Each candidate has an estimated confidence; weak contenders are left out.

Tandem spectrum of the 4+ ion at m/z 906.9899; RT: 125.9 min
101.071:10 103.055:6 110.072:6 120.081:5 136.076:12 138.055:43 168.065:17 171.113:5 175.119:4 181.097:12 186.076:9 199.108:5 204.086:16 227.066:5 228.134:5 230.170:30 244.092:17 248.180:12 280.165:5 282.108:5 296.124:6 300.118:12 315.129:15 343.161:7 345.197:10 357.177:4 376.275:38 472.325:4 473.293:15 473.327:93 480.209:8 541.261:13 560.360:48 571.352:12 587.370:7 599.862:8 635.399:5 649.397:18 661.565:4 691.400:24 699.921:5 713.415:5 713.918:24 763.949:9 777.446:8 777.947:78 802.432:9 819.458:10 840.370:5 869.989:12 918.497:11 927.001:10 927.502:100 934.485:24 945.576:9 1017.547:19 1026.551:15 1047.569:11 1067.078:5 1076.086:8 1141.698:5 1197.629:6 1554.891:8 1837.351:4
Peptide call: (tmt)-DGVSK(tmt)PVGVEQPSDPTVQDALLDQMSPK(tmt) [0.99]
Modifications: a TMT 6/10/11-plex tag on the N-terminus, a TMT 6/10/11-plex tag on K5 and a TMT 6/10/11-plex tag on K28
Chemical formula: C149[13C]12H265N36[15N]3O52S
Precursor error: -0.6 ppm
Share of listed intensity explained: 77%
Bond coverage: 19 of 27
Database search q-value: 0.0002
Protein: Transforming acidic coiled-coil-containing protein 1 (Tacc1, Q6Y685)
Location: 351-378
Protein's organism: Mus musculus
Neutral mass: 3623.930 Da
Order taken from the database: G2-K5, P6-V7, P12-S13, P15-T16, Q18-D19, A20-L21
Peak labels:
376.275,y1
473.327,y2
560.360,y3
691.400,y4
819.458,y5
934.485,y6
1047.569,y7
345.197,b1
945.576,b5
473.293,b5(2+)
1141.698,b7
571.352,b7(2+)
599.862,b8(2+)
649.397,b9(2+)
713.918,b10(2+)
1554.891,b11
777.947,b11(2+)
869.989,b13(2+)
927.502,b14(2+)
1026.551,b16(2+)
1076.086,b17(2+)
1197.629,b19(2+)
802.432,y5-NH3
918.497,b14-H2O(2+)
1017.547,b16-H2O(2+)
1067.078,b17-H2O(2+)
171.113,int(PT-CO)
181.097,int(PT-H2O)
199.108,int(PT)
228.134,int(VQ)
244.092,int(QD)
282.108,int(PSD-H2O)
300.118,int(PSD)
315.129,int(QDA)
343.161,int(VQD)
357.177,int(VEQ)
541.261,int(PTVQD)
101.071,Imm-Q
230.170,cleaved tag

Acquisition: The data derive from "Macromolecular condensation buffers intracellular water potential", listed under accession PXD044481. The sample under study is from Mus musculus. Sample details: material: primary lung fibroblasts; tmt channels: control, hypoosmotic, hyperosmotic, low temperature, high temperature (duplicates) mixed in one run. Proteins were proteolysed with trypsin. Spectra were recorded on Q Exactive using HCD fragmentation.